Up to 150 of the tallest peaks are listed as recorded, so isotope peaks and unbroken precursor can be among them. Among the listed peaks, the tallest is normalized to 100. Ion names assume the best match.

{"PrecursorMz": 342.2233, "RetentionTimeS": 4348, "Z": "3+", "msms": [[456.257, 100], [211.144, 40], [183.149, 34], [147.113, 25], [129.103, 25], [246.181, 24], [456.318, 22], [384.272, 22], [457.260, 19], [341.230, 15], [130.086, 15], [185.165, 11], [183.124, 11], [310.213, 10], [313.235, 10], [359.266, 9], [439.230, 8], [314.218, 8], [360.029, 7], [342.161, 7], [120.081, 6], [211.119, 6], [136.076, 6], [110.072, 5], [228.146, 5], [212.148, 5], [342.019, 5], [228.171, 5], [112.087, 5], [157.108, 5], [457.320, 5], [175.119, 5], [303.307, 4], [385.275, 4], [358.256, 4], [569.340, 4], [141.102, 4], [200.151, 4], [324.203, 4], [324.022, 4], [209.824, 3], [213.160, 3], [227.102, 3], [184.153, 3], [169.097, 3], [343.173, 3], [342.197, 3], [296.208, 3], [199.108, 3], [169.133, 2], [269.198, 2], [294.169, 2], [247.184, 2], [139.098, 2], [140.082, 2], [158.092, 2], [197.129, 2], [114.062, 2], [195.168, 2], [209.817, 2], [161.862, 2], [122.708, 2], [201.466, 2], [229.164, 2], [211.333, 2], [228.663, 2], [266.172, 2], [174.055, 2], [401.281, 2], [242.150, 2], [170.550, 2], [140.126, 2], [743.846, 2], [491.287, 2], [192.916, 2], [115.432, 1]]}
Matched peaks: y(1) (147.113) | y(2) (246.181) | y(3) (359.266) | y(4) (456.318) | y(4)²⁺ (228.663) | b(2) (228.146) | b(4) (456.257) | b(5) (569.340) | y(1)-H2O (129.103) | y(1)-NH3 (130.086) | y(2)-H2O (228.171) | b(2)-NH3 (211.119) | b(3)-NH3 (324.203) | b(4)-NH3 (439.230) | a(2) (200.151) | a(3) (313.235) | IP-CO internal (183.149) | LV-CO internal (185.165) | IP internal (211.144) | LV internal (213.160) | PLV internal (310.213) | imm. R-NH3 (112.087) | IP-CO internal M+1 (184.153) | IP internal M+1 (212.148) | y(2) M+1 (247.184) | b(4) M+1 (457.260) | y(4) M+1 (457.320)
Best match: RALDIPLVK (99%)
Bond coverage: 6 of 8
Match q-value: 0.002
Taxon: Mus musculus
Stretches of unproven order: R1-A2, L3-D4

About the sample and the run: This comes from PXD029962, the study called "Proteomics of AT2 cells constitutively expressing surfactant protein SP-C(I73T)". Source organism: Mus musculus. Proteomic comparison of isolated lung alveolar type 2 cells from postnatal day 21 mice. Mice carry the surfactant protein C I73T knock-in mutation, with or without AT2-specific Emc3 deletion, and are compared with controls. The aim is to see how Emc3 loss changes the proteome altered by the mutation. Proteins were proteolysed with trypsin. Tandem mass spectra were obtained on Q Exactive HF by means of HCD fragmentation.